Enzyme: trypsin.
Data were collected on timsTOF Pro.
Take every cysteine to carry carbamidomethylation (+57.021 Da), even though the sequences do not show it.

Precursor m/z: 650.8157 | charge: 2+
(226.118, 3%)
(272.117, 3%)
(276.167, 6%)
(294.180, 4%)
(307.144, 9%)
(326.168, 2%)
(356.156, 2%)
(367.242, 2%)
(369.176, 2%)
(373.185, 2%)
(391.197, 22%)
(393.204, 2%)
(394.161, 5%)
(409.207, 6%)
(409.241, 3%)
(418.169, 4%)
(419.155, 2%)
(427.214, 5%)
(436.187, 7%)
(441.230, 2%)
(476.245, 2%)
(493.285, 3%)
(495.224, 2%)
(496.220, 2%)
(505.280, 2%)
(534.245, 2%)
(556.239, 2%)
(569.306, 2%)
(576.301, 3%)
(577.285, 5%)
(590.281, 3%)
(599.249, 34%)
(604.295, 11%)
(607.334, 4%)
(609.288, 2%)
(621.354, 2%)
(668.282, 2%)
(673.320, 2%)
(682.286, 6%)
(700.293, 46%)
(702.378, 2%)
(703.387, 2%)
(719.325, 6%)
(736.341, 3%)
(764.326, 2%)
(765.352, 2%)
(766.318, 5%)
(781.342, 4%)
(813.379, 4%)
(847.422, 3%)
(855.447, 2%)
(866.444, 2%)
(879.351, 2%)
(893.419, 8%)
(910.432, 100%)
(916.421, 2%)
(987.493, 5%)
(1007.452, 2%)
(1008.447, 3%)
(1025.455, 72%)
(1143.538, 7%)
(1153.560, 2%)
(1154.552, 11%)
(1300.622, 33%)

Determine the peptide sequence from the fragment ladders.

The precursor ion at m/z 650.8157 carries charge 2+, so its neutral mass is 1299.617 Da.

y ladder from the C-terminus, baseline water + proton = 19.018:
y2 307.144: +288.126 = perhaps C(+57.02) + K (order unknown)
y3 436.187: +129.043 = E
y4 599.249: +163.062 = Y
y5 700.293: +101.044 = T
y6 813.379: +113.086 = L/I
y7 910.432: +97.053 = P
y8 1025.455: +115.023 = D
y9 1153.560: +128.105 = K
Gap between the last y ion and the whole peptide (MH+): 147.06 = F

b-ion ladder, read starting at the N-terminus, from a single proton (1.007):
b2 276.167: +275.160 = perhaps F + K (order unknown)
b3 391.197: +115.030 = D
b 702.378: +311.181 = a gap, not read here

These steps get as far as FKDPLTYE<288.126>, leaving the gaps open. L stands for leucine or isoleucine, which have the same mass.

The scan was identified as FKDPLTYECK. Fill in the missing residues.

288.126 Da is C(+57.02)K, whose residues add up to 288.126.
Its calculated mass is 1299.617 Da, and the precursor gives 1299.617.

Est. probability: 99%
Peak assignments: 276.167 = b2; 307.144 = y2; 326.168 = int DPL; 373.185 = b3-H2O; 391.197 = b3; 394.161 = int TYE; 418.169 = y3-H2O; 419.155 = y3-NH3; 427.214 = int DPLT; 436.187 = y3; 577.285 = y9++; 599.249 = y4; 604.295 = int PLTYE; 682.286 = y5-H2O; 700.293 = y5; 702.378 = b6; 764.326 = int PLTYEC; 813.379 = y6; 847.422 = b7-H2O; 893.419 = y7-NH3; 910.432 = y7; 1007.452 = y8-H2O; 1008.447 = y8-NH3; 1025.455 = y8; 1153.560 = y9; 1300.622 = parent